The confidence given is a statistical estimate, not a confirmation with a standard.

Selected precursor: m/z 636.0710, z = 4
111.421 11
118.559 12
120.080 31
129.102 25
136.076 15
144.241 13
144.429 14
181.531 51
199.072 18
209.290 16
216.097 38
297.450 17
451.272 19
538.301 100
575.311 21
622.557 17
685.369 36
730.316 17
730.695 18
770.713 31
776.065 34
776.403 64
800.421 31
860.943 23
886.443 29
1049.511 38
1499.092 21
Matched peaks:
451.272  y3
538.301  y4
685.369  y5
886.443  y7
1049.511  y8
860.943  y14²⁺
776.065  y19³⁺
216.097  b2
199.072  b2-NH3
120.080  F immonium
136.076  Y immonium
776.403  y19³⁺ isotope
Interpretation: TNFSNEKTISKLEYSNFSIRY (prob. 0.90)
Formula: C114H173N29O37
Theoretical neutral mass: 2540.2547 Da
Backbone bonds with an ion: 7 of 20
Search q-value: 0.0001
Measured neutral mass: 2540.255 Da
Order not fixed by the main ion series: T1-N2, F3-K7, T8-E13, S15-N16, I19-Y21

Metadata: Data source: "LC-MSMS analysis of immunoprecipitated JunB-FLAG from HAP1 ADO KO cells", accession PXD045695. Taxonomy: Homo sapiens. Sample details: strain: HAP1; material: cells; genotype: ADO knockout, transfected with JUNB-FLAG plasmid; health: chronic myelogenous leukemia derived cell line; treatment: non-targeting control siRNA; dose: 25 nM siRNA; medium: IMDM; extract: JUNB-FLAG immunoprecipitation (Flag-Trap), Arg-C digest. For these measurements the instrument was Orbitrap Eclipse and fragmentation was done by HCD.